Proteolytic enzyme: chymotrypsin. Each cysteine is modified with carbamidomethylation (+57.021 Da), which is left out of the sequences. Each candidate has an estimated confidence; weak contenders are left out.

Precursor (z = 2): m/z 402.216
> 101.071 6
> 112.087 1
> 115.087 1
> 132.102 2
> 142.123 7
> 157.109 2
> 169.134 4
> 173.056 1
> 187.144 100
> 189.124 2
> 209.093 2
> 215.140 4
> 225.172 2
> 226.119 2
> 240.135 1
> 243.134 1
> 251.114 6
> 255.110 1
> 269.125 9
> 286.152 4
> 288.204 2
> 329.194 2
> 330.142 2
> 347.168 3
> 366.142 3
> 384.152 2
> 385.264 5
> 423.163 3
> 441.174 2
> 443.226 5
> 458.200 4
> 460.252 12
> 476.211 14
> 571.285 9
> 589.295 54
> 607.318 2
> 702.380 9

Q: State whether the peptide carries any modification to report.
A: The answer is no.

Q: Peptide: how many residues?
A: The peptide is 7 residues long.

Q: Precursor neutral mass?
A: Result 802.417 Da; calc: (m/z − 1.00728) × 2.

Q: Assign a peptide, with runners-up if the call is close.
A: TIERDGL - very strong

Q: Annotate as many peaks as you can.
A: 132.102 y1, 189.124 y2, 460.252 y4, 589.295 y5, 702.380 y6, 215.140 b2, 443.226 y4-17, 571.285 y5-18, 187.144 a2, 173.056 int DG, 243.134 int IE, 286.152 int ER, 458.200 int ERDG, 112.087 imm R-17

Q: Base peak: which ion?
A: m/z 187.144 is labelled a2, which refers to the first 2 residues (TI), charge 1+, minus CO.

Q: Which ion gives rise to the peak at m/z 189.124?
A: The ion y2 accounts for m/z 189.124: the last 2 residues (GL), charge 1+.

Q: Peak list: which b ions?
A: b2.